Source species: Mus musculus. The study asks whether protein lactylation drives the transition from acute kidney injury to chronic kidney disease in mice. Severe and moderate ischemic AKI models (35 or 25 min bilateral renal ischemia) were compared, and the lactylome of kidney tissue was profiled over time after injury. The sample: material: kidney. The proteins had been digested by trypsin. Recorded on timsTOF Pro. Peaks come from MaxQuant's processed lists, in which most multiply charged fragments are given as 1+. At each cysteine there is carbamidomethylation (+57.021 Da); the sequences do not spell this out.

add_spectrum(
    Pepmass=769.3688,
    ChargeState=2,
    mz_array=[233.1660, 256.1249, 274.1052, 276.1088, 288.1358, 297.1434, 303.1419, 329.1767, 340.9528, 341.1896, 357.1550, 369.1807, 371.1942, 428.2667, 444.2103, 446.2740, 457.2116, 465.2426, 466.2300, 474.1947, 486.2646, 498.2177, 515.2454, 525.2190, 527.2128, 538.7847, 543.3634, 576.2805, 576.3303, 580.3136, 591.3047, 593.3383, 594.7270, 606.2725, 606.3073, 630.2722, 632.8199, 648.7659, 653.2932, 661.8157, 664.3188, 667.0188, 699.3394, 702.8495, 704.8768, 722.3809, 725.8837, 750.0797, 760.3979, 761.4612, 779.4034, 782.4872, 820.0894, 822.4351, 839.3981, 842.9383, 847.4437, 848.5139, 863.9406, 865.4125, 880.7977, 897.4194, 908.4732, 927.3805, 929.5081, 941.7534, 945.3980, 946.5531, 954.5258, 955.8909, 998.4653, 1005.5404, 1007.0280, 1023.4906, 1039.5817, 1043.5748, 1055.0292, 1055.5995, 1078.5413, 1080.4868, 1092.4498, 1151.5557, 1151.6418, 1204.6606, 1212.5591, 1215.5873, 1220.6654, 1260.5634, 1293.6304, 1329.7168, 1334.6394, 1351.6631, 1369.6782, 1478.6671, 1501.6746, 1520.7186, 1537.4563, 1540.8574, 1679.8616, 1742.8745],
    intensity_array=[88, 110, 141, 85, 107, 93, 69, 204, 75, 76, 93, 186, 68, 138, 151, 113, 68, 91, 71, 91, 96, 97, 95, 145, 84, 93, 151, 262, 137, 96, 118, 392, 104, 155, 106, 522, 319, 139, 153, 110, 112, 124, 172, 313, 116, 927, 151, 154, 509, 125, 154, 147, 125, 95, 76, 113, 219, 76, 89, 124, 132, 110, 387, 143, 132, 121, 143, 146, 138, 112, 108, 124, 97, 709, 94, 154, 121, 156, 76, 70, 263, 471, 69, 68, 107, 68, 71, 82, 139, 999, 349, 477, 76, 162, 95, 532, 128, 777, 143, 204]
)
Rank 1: DASLQDWEFGK[hydroxyisobutyryl]R (prob. 90%)
Calculated monoisotopic mass: 1536.7209 Da | Precursor mass error: +1.4 ppm | Bond coverage: 8 of 11 | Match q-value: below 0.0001 | From protein: 182 kDa tankyrase-1-binding protein (Tnks1bp1, P58871) | Position in protein: 874-885 | Observed mass: 1536.723 Da
Fragment assignments: b_3 274.1052, b_4-H2O 369.1807, int SLQD 444.2103, y_3 446.2740, b_5-NH3 498.2177, b_5 515.2454, y_8++ 576.2805, y_4 593.3383, b_6 630.2722, y_9++ 632.8199, y_11-H2O++ 702.8495, y_5 722.3809, y_6 908.4732, b_8-H2O 927.3805, b_8 945.3980, y_7 1023.4906, b_9 1092.4498, y_8 1151.5557, y_10-NH3 1334.6394, y_10 1351.6631